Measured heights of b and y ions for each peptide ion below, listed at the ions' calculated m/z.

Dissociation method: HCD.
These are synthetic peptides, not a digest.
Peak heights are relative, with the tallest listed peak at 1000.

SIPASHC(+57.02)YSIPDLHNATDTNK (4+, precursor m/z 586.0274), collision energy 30
[147.1128:150] [y1]
[201.1234:360] [b2]
[261.1557:40] [y2]
[362.2034:180] [y3]
[409.1984:40] [y11+++]
[450.7121:260] [y8++]
[458.7027:20] [b8++]
[507.2542:540] [y9++]
[578.2780:100] [y5]
[613.2940:740] [y11++]
[629.2881:30] [y16+++]
[649.3151:120] [y6]
[658.2988:90] [y17+++]
[669.8361:40] [y12++]
[681.9778:90] [y18+++]
[713.3521:90] [y13++]
[714.3287:1000] [y19+++]
[763.3581:300] [y7]
[794.8837:50] [y14++]
[874.8990:90] [y15++]
[900.4170:110] [y8]
[916.3982:210] [b8]
[1225.5808:110] [y11]

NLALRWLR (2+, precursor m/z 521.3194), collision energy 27
[175.1190:1000] [y1]
[228.1343:590] [b2]
[288.2030:50] [y2]
[299.1714:310] [b3]
[407.7560:120] [y6++]
[464.2980:80] [y7++]
[474.2823:240] [y3]
[568.3566:160] [b5]
[743.4675:50] [y5]
[754.4359:120] [b6]
[814.5046:40] [y6]
[867.5200:850] [b7]

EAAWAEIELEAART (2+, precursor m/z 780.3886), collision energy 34
[120.0655:20] [y1]
[201.0870:370] [b2]
[272.1241:350] [b3]
[276.1666:80] [y2]
[347.2037:80] [y3]
[418.2408:270] [y4]
[458.2034:130] [b4]
[529.2405:100] [b5]
[547.2834:160] [y5]
[658.2831:50] [b6]
[660.3675:340] [y6]
[789.4101:500] [y7]
[902.4942:500] [y8]
[1031.5367:660] [y9]
[1102.5739:1000] [y10]
[1288.6532:220] [y11]
[1359.6903:80] [y12]

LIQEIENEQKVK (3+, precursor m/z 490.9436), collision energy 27
[147.1128:83] [y1]
[227.1754:222] [b2]
[246.1812:56] [y2]
[355.2340:42] [b3]
[373.2138:28] [y6++]
[374.2762:28] [y3]
[437.7351:56] [y7++]
[484.2766:42] [b4]
[494.2771:97] [y8++]
[502.3347:42] [y4]
[558.7984:181] [y9++]
[622.8277:1000] [y10++]
[631.3774:42] [y5]
[679.3698:306] [y11++]
[745.4203:97] [y6]
[874.4629:97] [y7]
[987.5469:97] [y8]
[1116.5895:42] [y9]

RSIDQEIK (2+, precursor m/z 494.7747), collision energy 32
[147.1128:290] [y1]
[260.1969:250] [y2]
[300.6586:40] [b5++]
[357.2245:50] [b3]
[365.1799:30] [b6++]
[389.2395:10] [y3]
[472.2514:400] [b4]
[517.2980:60] [y4]
[600.3100:270] [b5]
[729.3526:1000] [b6]
[832.4411:20] [y7]
[842.4366:190] [b7]

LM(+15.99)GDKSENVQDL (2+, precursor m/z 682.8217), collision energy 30
[132.1019:470] [y1]
[247.1288:790] [y2]
[261.1267:460] [b2]
[375.1874:360] [y3]
[433.1751:140] [b4]
[446.1975:440] [b8++]
[474.2558:80] [y4]
[495.7317:630] [b9++]
[559.7610:250] [b10++]
[561.2701:80] [b5]
[617.2744:600] [b11++]
[648.3021:80] [b6]
[777.3447:160] [b7]
[891.3876:760] [b8]
[990.4561:1000] [b9]
[1047.4952:120] [y9]
[1104.5167:460] [y10]
[1118.5146:250] [b10]
[1233.5416:110] [b11]

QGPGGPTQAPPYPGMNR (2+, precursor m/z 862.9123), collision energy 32
[175.1190:80] [y1]
[186.0873:20] [b2]
[283.1401:30] [b3]
[289.1619:30] [y2]
[340.1616:30] [b4]
[397.1830:30] [b5]
[466.2263:80] [y8++]
[477.2238:60] [y4]
[494.2358:20] [b6]
[574.2766:400] [y5]
[595.2834:30] [b7]
[737.3399:40] [y6]
[770.3723:90] [y15++]
[794.3792:50] [b9]
[798.8830:20] [y16++]
[834.3927:130] [y7]
[931.4454:1000] [y8]
[1002.4825:250] [y9]
[1130.5411:60] [y10]
[1151.5480:20] [b12]
[1231.5889:20] [y11]
[1328.6416:110] [y12]
[1385.6631:60] [y13]
[1436.6627:20] [b15]
[1442.6846:20] [y14]
[1539.7373:30] [y15]

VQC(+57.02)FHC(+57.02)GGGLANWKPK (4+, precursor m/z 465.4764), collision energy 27
[147.1128:333] [y1]
[228.1343:359] [b2]
[244.1656:795] [y2]
[279.6736:77] [y4++]
[286.1728:38] [y7+++]
[336.6497:26] [b5++]
[336.6950:231] [y5++]
[372.2136:218] [y6++]
[372.2605:244] [y3]
[388.1649:38] [b3]
[396.5378:38] [y11+++]
[428.7556:64] [y7++]
[442.2242:77] [y12+++]
[445.1758:103] [b7++]
[457.2664:38] [y8++]
[485.7771:38] [y9++]
[491.2469:141] [y13+++]
[502.1973:205] [b9++]
[514.2878:90] [y10++]
[539.2468:154] [b14+++]
[544.5905:1000] [y14+++]
[558.3398:333] [y4]
[558.7393:90] [b10++]
[587.2767:385] [y15+++]
[594.3032:192] [y11++]
[662.8326:167] [y12++]
[672.3828:590] [y5]
[736.3668:77] [y13++]
[743.4199:474] [y6]
[816.3821:51] [y14++]
[856.5040:38] [y7]
[889.3444:154] [b7]
[913.5254:38] [y8]
[1003.3873:115] [b9]
[1027.5684:26] [y10]
[1116.4713:26] [b10]

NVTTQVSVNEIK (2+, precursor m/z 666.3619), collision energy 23
[147.1128:90] [y1]
[214.1186:480] [b2]
[260.1969:80] [y2]
[315.1663:130] [b3]
[389.2395:20] [y3]
[416.2140:20] [b4]
[458.7585:10] [y8++]
[503.2824:170] [y4]
[509.2824:20] [y9++]
[544.2725:70] [b5]
[559.8062:130] [y10++]
[602.3508:130] [y5]
[609.3405:10] [y11++]
[643.3409:110] [b6]
[689.3828:350] [y6]
[730.3730:50] [b7]
[788.4512:250] [y7]
[829.4414:50] [b8]
[916.5098:180] [y8]
[1017.5575:370] [y9]
[1072.5270:20] [b10]
[1118.6052:1000] [y10]
[1185.6110:30] [b11]

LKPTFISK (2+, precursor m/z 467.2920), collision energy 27
[147.1128:10] [y1]
[234.1448:20] [y2]
[242.1863:150] [b2]
[346.7025:90] [y6++]
[410.7500:40] [y7++]
[494.2973:30] [y4]
[595.3450:20] [y5]
[692.3978:1000] [y6]

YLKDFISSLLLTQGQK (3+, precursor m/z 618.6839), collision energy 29
[147.1128:90] [y1]
[275.1714:20] [y2]
[277.1547:40] [b2]
[281.1532:20] [y5++]
[332.1928:160] [y3]
[337.6952:60] [y6++]
[390.7182:20] [b6++]
[394.2372:70] [y7++]
[405.2496:10] [b3]
[434.2342:30] [b7++]
[450.7793:10] [y8++]
[460.2514:170] [y4]
[477.7502:50] [b8++]
[534.2922:70] [b9++]
[561.2991:760] [y5]
[590.8342:50] [b10++]
[667.3450:100] [b5]
[674.3832:1000] [y6]
[697.9001:10] [b12++]
[780.4291:140] [b6]
[787.4672:640] [y7]
[789.4485:40] [y14++]
[867.4611:60] [b7]
[900.5513:90] [y8]
[954.4931:280] [b8]
[987.5833:70] [y9]
[1067.5771:310] [b9]
[1074.6154:60] [y10]
[1180.6613:110] [b10]

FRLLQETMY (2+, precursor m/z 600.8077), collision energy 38
[182.0812:800] [y1]
[304.1768:200] [b2]
[313.1216:210] [y2]
[329.7054:80] [b5++]
[394.2267:30] [b6++]
[417.2609:130] [b3]
[444.7505:30] [b7++]
[530.3449:500] [b4]
[658.4035:580] [b5]
[787.4461:1000] [b6]
[888.4938:660] [b7]
[1019.5342:200] [b8]